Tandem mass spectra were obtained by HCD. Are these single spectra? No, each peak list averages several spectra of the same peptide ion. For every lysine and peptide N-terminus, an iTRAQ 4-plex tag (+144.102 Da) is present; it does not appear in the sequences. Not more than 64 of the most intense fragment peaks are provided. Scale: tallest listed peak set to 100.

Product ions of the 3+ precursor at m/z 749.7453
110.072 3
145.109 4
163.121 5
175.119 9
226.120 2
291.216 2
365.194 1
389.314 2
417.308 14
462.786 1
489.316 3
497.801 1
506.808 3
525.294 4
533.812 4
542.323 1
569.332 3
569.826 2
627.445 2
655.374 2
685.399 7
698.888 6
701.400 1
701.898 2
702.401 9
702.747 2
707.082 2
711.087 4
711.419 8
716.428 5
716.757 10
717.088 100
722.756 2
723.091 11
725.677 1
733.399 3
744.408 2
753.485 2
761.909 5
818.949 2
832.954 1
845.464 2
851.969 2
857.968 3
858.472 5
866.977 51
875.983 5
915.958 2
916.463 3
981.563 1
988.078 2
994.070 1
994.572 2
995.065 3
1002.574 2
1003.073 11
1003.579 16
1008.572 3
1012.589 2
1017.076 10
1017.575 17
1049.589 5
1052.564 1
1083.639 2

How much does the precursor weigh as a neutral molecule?
2246.214 Da. Working: subtract the proton mass 1.00728 from the m/z, then multiply by 3.

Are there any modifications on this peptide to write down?
The answer is yes: phosphorylation on S5.

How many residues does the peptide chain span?
A total of 18 residues.

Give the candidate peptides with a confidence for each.
KPLGS[Phospho]STAAPQRPIATQR
Posterior probability: 90%
Other possibilities: KPLGSS[Phospho]TAAPQRPIATQR (5%)

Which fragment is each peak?
717.088 is parent-H3PO4+++ | 866.977 is y17-H3PO4++ | 417.308 is b1 | 175.119 is y1 | 685.399 is y6 | 698.888 is y13++ | 1049.589 is y9-NH3 | 761.909 is y15-H3PO4++ | 525.294 is y9-NH3++ | 533.812 is y9++ | 145.109 is tag ion | 506.808 is b8-H3PO4++ | 733.399 is y14-H3PO4++ | 569.332 is y10++ | 916.463 is y17++ 13C | 569.826 is y10++ 13C | 988.078 is b17-H3PO4++ | 1083.639 is b9-H3PO4 | 753.485 is b5-H3PO4 | 627.445 is b3 | 389.314 is a1 | 226.120 is internal PQ | 655.374 is y12++ | 915.958 is y17++ | 542.323 is b9-H3PO4++

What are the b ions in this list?
b1 and b3.

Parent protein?
Microtubule-associated protein RP/EB family member 1 (Mapre1, Q61166), residues 151 to 168.